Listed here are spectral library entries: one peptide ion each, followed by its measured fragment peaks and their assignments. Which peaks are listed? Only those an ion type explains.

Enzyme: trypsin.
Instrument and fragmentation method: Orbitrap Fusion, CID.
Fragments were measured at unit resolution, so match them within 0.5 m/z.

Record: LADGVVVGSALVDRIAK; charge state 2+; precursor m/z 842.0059
487.4	63	y(4)
488.4	19	y(4) isotope
555.3	24	b(6)
602.3	22	y(5)
692.7	100	y(14)^2
701.4	19	y(6)
814.6	21	y(7)
815.5	14	y(7) isotope
833.3	31	p-18^2
885.5	27	y(8)
1029.6	92	y(10)
1128.7	45	y(11)
1227.7	42	y(12)
1536.9	15	b(16)
Assignment confidence: 99%

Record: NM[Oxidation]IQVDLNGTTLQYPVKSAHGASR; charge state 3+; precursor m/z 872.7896
262.1	23	y(2) or b(2)
375.1	8	b(3)
503.2	15	b(4)
505.3	23	y(10)^2
586.8	9	y(11)^2
602.3	21	b(5)
603.3	9	b(5) isotope
786.0	17	y(22)^3 or b(22)^3
813.3	8	y(8)
837.1	27	y(16)^2
894.4	56	y(17)^2
950.8	20	y(18)^2
1008.3	100	y(19)^2
1057.5	29	y(20)^2
1105.2	7	b(20)-18^2
1114.0	15	b(20)^2
1121.8	70	y(21)^2
1178.4	80	y(22)^2 or b(22)^2
Assignment confidence: 99%

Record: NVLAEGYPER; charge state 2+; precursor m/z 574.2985
214.1	33	b(2)
327.2	47	b(3)
398.3	35	b(4)
399.2	10	b(4) isotope
401.2	74	y(3)
402.4	8	y(3) isotope
510.3	9	b(5)-17
517.4	20	y(9)^2
527.3	42	b(5)
528.4	13	b(5) isotope
556.3	20	a(6)
564.2	19	y(4)
564.8	48	p-18^2
621.3	64	y(5)
622.4	23	y(5) isotope
747.4	38	b(7)
748.5	7	b(7) isotope
750.4	59	y(6)
751.4	19	y(6) isotope
821.4	77	y(7)
822.4	32	y(7) isotope
934.5	100	y(8)
935.5	46	y(8) isotope
Assignment confidence: 99%